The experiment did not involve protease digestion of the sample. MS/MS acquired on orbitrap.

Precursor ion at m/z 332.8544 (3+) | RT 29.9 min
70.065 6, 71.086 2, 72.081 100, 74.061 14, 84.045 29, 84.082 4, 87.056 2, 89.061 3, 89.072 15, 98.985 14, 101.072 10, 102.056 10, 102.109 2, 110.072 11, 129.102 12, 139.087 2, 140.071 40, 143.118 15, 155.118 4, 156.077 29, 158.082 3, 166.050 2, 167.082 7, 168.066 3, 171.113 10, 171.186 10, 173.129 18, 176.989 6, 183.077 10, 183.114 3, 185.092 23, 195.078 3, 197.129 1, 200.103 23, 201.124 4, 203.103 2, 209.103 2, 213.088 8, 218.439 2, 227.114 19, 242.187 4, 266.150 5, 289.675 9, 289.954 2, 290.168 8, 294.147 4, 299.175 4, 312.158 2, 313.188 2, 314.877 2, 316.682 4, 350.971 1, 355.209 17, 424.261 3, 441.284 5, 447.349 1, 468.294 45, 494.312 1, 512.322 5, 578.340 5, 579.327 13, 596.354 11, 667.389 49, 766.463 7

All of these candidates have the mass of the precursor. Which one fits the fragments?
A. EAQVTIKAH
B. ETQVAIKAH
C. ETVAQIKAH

Candidate C. Matches among the b and y ions: 4 for A, 5 for B and 7 for C.

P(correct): 0.99
Peaks accounted for:
  72.081 imm. V
  74.061 imm. T
  84.045 imm. E-H2O
  84.082 imm. K-NH3
  101.072 imm. Q
  102.056 a1
  110.072 imm. H
  143.118 int VA-CO
  156.077 y1
  171.113 int VA
  173.129 int TV-CO
  183.114 int TV-H2O
  200.103 int AQ
  201.124 int TV
  203.103 a2
  209.103 y2-H2O
  213.088 b2-H2O
  227.114 y2
  242.187 int IK
  290.168 y5-NH3 2+
  299.175 int VAQ
  312.158 b3-H2O
  313.188 int AQI
  355.209 y3
  441.284 int AQIK
  468.294 y4
  579.327 y5-NH3
  596.354 y5
  667.389 y6
  766.463 y7